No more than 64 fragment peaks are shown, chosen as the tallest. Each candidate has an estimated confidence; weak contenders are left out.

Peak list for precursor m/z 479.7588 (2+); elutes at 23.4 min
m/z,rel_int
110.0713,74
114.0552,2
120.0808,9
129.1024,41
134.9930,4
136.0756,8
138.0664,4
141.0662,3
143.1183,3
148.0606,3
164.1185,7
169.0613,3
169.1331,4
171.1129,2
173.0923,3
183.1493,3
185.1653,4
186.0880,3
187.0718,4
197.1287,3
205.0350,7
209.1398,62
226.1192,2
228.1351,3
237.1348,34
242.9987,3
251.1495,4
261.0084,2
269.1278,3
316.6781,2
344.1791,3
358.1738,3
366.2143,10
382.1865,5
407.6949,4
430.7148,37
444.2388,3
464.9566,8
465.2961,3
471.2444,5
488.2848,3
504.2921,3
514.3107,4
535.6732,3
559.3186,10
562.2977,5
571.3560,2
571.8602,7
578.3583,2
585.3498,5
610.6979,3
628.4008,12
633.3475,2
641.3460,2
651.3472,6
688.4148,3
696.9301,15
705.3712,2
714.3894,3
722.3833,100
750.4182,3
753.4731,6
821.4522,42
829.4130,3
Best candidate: HVYAIREA
Match probability: 99%
Modified residues: none
Calculated mass: 957.5032 Da
Error: -0.2 ppm
Explained intensity: 54%
Cleavages seen: 4 of 7
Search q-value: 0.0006
Measured neutral mass: 957.503 Da
Residues the ladder does not order: I5-A8
Labelled peaks: 488.2848 is y4+; 559.3186 is y5+; 722.3833 is y6+; 821.4522 is y7+; 237.1348 is b2+; 358.1738 is y3-NH3+; 382.1865 is b3-H2O+; 209.1398 is a2+; 504.2921 is int. YAIR; 110.0713 is H immonium; 136.0756 is Y immonium

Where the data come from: The study covers Escherichia coli and Homo sapiens. The spectra come from peptides that were not subjected to protease digestion. Acquisition details: instrument Orbitrap Exploris 480, fragmentation HCD.